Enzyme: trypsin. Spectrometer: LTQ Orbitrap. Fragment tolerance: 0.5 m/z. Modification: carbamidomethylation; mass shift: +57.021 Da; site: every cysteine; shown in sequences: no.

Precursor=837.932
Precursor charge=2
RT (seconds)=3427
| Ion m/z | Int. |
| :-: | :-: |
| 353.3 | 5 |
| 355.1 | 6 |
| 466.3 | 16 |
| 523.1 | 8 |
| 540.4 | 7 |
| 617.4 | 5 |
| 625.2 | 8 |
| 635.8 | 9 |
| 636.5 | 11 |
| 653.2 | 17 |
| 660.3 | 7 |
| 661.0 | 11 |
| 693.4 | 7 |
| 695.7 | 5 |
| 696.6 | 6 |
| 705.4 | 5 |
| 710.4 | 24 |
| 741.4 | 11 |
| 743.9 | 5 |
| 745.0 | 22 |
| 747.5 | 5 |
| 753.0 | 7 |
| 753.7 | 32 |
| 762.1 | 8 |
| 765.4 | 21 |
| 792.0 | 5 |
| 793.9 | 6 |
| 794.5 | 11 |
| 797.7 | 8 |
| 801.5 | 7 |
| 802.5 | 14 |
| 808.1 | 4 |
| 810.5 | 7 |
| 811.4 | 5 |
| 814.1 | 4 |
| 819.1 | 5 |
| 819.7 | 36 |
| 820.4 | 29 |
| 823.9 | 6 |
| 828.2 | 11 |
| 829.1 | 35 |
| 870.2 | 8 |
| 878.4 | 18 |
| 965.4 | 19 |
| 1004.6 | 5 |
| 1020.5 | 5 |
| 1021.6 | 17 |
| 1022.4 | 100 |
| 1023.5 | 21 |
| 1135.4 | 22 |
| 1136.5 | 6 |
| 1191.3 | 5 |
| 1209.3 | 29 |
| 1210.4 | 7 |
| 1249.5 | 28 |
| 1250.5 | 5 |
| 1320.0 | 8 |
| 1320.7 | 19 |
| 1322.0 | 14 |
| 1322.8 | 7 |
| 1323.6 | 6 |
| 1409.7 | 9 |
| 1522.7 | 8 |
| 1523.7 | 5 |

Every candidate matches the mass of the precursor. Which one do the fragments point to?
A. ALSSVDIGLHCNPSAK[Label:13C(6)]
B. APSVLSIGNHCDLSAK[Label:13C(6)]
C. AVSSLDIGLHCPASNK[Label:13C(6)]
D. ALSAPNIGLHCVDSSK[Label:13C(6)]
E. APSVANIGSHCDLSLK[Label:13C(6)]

Option E.

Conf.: 99%
Marked peaks: y3 (353.3); b4 (355.1); y4 (466.3); b6-17 (523.1); b6 (540.4); a7 or y11^2 (625.2); b7 (653.2); y12^2 (661.0); b8-17 (693.4); b8 or y13^2 (710.4); y6 (741.4); y14-18^2 (745.0); y14^2 (753.7); y15^2 (802.5); precursor-18^2 (829.1); y7 (878.4); y8 (965.4); y9 (1022.4); y9 13C (1023.5); y10 (1135.4); y10 13C (1136.5); b12-18 (1191.3); b12 (1209.3); b12 13C (1210.4); y11 (1249.5); y11 13C (1250.5); y12 (1320.7); b14 (1409.7); b15 (1522.7); b15 13C (1523.7)